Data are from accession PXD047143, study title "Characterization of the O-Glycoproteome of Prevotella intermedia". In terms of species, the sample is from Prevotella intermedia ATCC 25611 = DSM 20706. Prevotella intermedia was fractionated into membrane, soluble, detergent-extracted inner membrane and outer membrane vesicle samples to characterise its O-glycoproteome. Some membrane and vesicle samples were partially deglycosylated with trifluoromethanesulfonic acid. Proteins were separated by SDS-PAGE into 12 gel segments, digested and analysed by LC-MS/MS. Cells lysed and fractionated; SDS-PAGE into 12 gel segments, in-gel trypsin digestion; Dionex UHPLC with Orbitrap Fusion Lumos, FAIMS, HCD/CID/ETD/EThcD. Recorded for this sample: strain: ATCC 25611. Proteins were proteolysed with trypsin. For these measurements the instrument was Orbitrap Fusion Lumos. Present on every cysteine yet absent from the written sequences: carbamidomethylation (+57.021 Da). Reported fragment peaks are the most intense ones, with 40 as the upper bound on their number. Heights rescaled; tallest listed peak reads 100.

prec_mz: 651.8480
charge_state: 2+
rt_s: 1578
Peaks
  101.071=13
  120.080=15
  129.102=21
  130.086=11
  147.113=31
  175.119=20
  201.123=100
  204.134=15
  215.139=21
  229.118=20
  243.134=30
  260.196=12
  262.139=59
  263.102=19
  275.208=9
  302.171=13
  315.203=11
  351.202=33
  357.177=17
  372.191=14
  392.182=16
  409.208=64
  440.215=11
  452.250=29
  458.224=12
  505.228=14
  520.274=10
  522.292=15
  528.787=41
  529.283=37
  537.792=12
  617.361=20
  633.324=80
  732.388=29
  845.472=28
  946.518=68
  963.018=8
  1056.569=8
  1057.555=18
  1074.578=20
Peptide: DIQTLDGEGVKK 99%
Mods: none
Molecular formula: C55H95N15O21
Error: -1.0 ppm
Matched intensity: 53%
Protein's organism: Prevotella intermedia
Residues the ladder does not order: D1-I2, G7-V10
Annotation:
101.071: immonium Q
129.102: y1-18
130.086: y1-17
147.113: y1
201.123: a2
215.139: internal TL
229.118: b2
275.208: y2
357.177: b3
440.215: b4-18
458.224: b4
528.787: y10-18^2
529.283: y10-17^2
537.792: y10^2
617.361: y6
732.388: y7
845.472: y8
946.518: y9
1056.569: y10-18
1057.555: y10-17
1074.578: y10